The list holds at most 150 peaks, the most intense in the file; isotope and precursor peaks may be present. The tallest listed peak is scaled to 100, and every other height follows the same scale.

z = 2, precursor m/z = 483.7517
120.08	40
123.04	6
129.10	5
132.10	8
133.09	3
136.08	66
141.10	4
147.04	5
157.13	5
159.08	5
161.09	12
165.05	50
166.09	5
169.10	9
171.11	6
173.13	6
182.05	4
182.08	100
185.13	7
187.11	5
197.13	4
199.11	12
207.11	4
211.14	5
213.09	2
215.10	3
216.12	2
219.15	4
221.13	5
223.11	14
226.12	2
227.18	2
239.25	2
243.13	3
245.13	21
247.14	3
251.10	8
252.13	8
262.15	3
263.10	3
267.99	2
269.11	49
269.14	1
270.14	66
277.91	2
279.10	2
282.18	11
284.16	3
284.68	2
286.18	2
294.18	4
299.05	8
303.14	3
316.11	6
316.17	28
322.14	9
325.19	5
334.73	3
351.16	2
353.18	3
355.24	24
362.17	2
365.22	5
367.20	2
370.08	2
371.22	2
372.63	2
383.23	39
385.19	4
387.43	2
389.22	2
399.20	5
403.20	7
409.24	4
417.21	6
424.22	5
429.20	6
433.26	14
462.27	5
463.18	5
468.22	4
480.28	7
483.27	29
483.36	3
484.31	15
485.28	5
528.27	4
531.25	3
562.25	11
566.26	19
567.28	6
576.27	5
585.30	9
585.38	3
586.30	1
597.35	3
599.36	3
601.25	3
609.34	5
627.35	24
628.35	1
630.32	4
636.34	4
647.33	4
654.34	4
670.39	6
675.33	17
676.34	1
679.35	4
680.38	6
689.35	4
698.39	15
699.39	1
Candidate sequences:
1. TPAIPFASY: very high, 99%
Mods: none
Formula: C47H67N9O13
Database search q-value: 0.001
Source protein: Sphingomyelin phosphodiesterase 4 (SMPD4, Q9NXE4)
Taxon: Homo sapiens
Observed mass: 965.489 Da
Residues the ladder does not order: T1-P2
Fragment matches:
Y immonium 136.08
int(PA-CO) 141.10
int(AI-CO) 157.13
int(AS) 159.08
int(PA) 169.10
a2 171.11
y1 182.08
int(AI) 185.13
b2 199.11
int(IP) 211.14
int(PF) 245.13
y2-H2O 251.10
b3-H2O 252.13
y2 269.11
b3 270.14
int(PAI) 282.18
int(PFA) 316.17
y3-H2O 322.14
a4 355.24
b4-H2O 365.22
b4 383.23
int(PFAS) 403.20
b5-H2O 462.27
b5 480.28
y5-H2O 566.26
a6 599.36
b6-H2O 609.34
b6 627.35
b6 iso1 628.35
a7 670.39
b7-H2O 680.38
b7 698.39
b7 iso1 699.39

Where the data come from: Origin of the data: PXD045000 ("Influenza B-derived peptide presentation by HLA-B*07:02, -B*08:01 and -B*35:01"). Species: Homo sapiens. Experimental condition: strain: C1R.B*35:01; material: B-lymphoblastoid cells; genotype: transfected with HLA-B*35:01; treatment: uninfected; extract: HLA class I peptides immunopurified with W6/32 antibody; fraction: pool 3. The peptides were measured without protease digestion. MS used: Q Exactive.